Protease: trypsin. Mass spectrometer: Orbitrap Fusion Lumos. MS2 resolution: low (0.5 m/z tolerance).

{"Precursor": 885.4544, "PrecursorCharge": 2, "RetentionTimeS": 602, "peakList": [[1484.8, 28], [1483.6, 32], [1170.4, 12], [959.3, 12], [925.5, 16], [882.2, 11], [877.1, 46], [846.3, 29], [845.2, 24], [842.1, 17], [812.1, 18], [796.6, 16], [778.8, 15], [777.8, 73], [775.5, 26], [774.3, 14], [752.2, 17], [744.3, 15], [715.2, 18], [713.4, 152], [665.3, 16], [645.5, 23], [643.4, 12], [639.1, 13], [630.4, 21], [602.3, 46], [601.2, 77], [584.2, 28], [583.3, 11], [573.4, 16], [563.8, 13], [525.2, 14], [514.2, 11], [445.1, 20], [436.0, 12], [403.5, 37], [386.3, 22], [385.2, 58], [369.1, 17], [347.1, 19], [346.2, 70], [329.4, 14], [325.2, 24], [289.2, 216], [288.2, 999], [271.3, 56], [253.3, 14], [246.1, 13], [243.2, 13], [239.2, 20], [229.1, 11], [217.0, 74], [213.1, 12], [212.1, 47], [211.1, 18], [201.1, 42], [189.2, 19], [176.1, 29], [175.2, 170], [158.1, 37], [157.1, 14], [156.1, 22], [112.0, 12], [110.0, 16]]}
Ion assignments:
ion	m/z
y1	175.2
y2	288.2
y3	403.5
y5	645.5
y12^2	713.4
b2	217.0
b3	346.2
b4	445.1
b5	601.2
y1-NH3	158.1
y2-NH3	271.3
y3-H2O	385.2
b5-NH3	584.2
Putative IDs:
#1 SEEVRPNIAEIEDIR - 99%
Modifications: none; Molecular formula: C74H124N22O28; Theoretical neutral mass: 1768.8955 Da; Precursor error: -0.7 ppm; Explained intensity: 59%; Bonds covered: 8 of 14; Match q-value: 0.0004; Order taken from the database: S1-E2, P6-E10, I11-E12